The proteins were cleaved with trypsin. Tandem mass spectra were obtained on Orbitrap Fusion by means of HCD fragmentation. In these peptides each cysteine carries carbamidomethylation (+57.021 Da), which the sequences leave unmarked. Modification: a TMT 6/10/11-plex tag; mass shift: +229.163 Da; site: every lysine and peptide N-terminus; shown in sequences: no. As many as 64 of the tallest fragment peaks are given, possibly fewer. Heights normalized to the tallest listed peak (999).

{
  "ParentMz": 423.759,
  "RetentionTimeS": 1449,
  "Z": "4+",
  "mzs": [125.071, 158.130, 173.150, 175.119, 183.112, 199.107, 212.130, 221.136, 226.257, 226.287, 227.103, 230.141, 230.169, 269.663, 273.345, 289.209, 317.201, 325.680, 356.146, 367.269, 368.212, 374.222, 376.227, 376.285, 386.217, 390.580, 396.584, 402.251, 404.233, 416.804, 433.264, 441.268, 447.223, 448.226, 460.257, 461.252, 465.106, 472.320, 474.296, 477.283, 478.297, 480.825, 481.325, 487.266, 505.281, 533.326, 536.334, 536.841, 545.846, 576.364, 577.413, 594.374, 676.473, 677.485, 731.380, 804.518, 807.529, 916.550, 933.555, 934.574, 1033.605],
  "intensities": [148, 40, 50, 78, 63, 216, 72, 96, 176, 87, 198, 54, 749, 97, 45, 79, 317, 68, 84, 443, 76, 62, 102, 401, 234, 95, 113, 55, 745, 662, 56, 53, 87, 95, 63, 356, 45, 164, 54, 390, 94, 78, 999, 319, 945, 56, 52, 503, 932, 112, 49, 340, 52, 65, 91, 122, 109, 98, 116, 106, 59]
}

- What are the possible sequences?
  SSTPEEVKK [0.99]

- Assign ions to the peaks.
  481.33 = y4 2+, 505.28 = b3, 545.85 = y5 2+, 230.17 = cleaved tag, 404.23 = b2, 416.80 = y3 2+, 536.84 = y5-H2O 2+, 367.27 = y2 2+, 477.28 = a3, 594.37 = y6 2+, 487.27 = b3-H2O, 317.20 = b1, 199.11 = int. TP, 227.10 = int. PE, 472.32 = y4-H2O 2+, 396.58 = y6 3+, 731.38 = b5, 356.15 = int. PEE, 289.21 = a1

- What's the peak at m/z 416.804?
  The ion observed at m/z 416.804 is y3 2+. It represents the last 3 residues (VKK), charge 2+.

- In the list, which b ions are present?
  b1, b2, b3 and b5.

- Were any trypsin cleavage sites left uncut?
  The enzyme failed to cut after K8, giving a count of 1.